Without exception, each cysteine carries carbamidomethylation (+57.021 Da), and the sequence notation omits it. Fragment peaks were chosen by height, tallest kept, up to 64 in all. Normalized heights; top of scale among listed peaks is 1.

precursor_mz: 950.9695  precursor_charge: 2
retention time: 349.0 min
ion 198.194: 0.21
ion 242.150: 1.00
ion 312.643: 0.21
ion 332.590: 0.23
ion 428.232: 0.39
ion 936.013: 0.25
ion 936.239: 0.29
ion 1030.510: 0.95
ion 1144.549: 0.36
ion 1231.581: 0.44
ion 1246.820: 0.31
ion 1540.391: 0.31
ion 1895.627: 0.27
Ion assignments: 242.150 = b2, 428.232 = b3, 1030.510 = y9, 1144.549 = y10, 1231.581 = y11
Rank 1: IQWLESNPNAETEELK
Confidence in the match: very likely
Molecular formula: C83H129N21O30
Mass error: +1.6 ppm
Intensity explained: 60%
Bonds covered: 5 of 15
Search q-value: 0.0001
Protein match: Endoplasmic reticulum chaperone BIP (TRIADDRAFT_63625, B3RNC0)
Position in protein: 603-618
Measured neutral mass: 1899.924 Da

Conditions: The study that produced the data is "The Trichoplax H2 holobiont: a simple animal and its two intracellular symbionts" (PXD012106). The sample under study is from Trichoplax sp. H2. Recorded for this sample: material: whole animals. Peptides were generated by digestion with trypsin. Acquired on Q Exactive with HCD.